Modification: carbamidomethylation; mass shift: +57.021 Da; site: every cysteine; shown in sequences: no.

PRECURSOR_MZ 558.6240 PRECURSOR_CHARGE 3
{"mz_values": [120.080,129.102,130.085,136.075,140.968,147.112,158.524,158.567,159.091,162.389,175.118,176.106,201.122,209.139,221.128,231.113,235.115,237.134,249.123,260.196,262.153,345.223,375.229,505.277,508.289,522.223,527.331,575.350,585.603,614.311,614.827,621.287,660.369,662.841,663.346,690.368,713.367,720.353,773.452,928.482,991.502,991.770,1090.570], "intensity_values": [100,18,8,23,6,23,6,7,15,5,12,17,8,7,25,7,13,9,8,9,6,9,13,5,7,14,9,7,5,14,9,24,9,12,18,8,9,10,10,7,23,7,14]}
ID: FTTPHVTGLVVDMEK (prob. 0.99)
Modified residues: none; Calculated monoisotopic mass: 1672.8494 Da; Error: +0.4 ppm; Explained intensity: 63%; Bond coverage: 9 of 14; Species: Caenorhabditis elegans; Measured neutral mass: 1672.850 Da; Residues whose order the peaks leave open: F1-T2, T7-L9, D12-E14
Identified fragments: y1 = 147.112, y4 = 522.223, y5 = 621.287, y6 = 720.353, y9 = 991.502, y10 = 1090.570, y11 2+ = 614.311, y12 2+ = 662.841, y13 2+ = 713.367, b2 = 249.123, y1-H2O = 129.102, y1-NH3 = 130.085, b2-H2O = 231.113, a2 = 221.128, int VT = 201.122, int HV-CO = 209.139, int PH = 235.115, int HV = 237.134, imm. F = 120.080, y12 2+ 13C = 663.346

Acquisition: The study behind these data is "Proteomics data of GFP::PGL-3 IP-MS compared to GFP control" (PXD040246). Source organism: Caenorhabditis elegans. The sample: material: embryos; treatment: heat stress (26 °C); extract: GFP-Trap immunoprecipitation. Digestion was done with trypsin. Fragmentation: HCD; instrument: Orbitrap Exploris 480.